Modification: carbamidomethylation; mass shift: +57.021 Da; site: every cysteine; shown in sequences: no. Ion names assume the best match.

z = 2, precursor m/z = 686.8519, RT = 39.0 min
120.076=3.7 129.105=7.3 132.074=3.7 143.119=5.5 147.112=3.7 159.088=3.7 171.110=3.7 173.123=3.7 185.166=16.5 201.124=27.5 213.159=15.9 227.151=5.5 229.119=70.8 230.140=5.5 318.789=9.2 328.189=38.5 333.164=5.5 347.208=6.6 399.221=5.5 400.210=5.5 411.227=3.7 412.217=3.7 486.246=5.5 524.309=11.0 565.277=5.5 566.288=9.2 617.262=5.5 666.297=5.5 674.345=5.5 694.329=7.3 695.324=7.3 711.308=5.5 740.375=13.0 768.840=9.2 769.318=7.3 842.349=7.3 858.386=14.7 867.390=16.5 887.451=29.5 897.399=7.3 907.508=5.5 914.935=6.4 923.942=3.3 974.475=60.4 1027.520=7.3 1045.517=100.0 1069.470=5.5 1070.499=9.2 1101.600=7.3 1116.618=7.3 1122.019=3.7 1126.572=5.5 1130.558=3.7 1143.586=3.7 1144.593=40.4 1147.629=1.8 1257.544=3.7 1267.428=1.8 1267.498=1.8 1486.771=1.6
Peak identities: y1 +K 147.112, y3 +YT 411.227, y4 +L 524.309, y6 +SE 740.375, y7 +F 887.451, y8 +S 974.475, y9 +A 1045.517, y10 +V 1144.593, b2 +DL 229.119, b3 +V 328.189, b4 +A 399.221, y9-H2O 1027.520, y10-H2O 1126.572, a2 201.124, int(LV-CO) 185.166, int(LV) 213.159
Hits:
1. DLVASFSELYTK (99%)
Mods: none
Bond coverage: 8 of 11
Protein: COP9 signalosome complex subunit 8 like (CEY00_Acc21227, A0A2R6Q6F3)

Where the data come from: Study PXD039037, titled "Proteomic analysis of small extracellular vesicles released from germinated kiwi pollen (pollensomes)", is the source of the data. This one is from Actinidia chinensis. EVs pelleted by ultracentrifugation (100000 g) from germination medium, lysed in RIPA, S-trap trypsin digestion, RP-HPLC (C18 microflow) on TripleTOF 6600+, data-dependent acquisition (Top 30). Experimental condition: material: extracellular vesicles from pollen; treatment: germinated pollen; medium: germination medium (10% sucrose, boric acid, calcium nitrate). The sample was digested using trypsin. MS instrument: TripleTOF 6600.